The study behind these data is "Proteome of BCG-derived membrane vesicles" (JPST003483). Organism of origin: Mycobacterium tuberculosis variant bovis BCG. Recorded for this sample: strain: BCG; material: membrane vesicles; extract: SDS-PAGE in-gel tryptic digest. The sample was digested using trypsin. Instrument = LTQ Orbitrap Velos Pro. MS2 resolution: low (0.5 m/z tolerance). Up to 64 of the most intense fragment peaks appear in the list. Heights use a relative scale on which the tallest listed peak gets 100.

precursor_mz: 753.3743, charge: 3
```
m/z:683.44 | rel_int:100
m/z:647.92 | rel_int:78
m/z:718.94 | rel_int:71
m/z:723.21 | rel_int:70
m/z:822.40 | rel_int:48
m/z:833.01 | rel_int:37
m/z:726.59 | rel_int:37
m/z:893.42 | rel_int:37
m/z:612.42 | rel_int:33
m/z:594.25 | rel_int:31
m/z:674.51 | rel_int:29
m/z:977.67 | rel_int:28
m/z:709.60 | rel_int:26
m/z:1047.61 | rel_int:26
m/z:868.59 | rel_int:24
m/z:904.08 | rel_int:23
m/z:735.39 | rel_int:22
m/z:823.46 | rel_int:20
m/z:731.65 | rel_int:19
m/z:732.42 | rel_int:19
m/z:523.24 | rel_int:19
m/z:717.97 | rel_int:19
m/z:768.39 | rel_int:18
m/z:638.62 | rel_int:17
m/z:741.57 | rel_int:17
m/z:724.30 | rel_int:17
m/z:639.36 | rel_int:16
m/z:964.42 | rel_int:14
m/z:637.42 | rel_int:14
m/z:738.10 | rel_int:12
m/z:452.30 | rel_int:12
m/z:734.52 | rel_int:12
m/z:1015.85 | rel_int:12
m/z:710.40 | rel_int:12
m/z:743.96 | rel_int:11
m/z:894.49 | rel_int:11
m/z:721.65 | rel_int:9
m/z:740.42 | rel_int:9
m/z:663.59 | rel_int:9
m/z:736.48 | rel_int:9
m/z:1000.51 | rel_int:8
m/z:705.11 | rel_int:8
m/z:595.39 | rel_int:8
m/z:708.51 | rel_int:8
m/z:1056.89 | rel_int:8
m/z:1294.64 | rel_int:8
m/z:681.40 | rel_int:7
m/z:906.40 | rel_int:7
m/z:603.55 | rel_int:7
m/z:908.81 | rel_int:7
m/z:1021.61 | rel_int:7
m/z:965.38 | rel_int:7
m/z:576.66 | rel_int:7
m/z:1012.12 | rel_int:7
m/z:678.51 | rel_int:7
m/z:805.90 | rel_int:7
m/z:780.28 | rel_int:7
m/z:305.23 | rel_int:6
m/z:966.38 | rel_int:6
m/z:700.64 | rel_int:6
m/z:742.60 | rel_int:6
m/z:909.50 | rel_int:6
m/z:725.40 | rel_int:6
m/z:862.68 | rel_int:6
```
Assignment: (+57.02)-LGTLTNATHADAAAAVEAAM(+15.99)SAK (tentative)
Peak assignments: y3 305.23; y4 452.30; y5 523.24; b11 2+ 576.66; y6 594.25; y6 isotope 595.39; b12 2+ 612.42; b13 2+ 647.92; b14-H2O 2+ 674.51; b14 2+ 683.44; b15 2+ 718.94; y7 723.21; y7 isotope 724.30; b16 2+ 768.39; y8 822.40; y8 isotope 823.46; b17 2+ 833.01; b18 2+ 868.59; y9 893.42; y9 isotope 894.49; b19 2+ 904.08; y19 2+ 908.81; y10 964.42; b20 2+ 977.67; b21-H2O 2+ 1012.12; y21 2+ 1015.85; b22-H2O 2+ 1047.61; b13 1294.64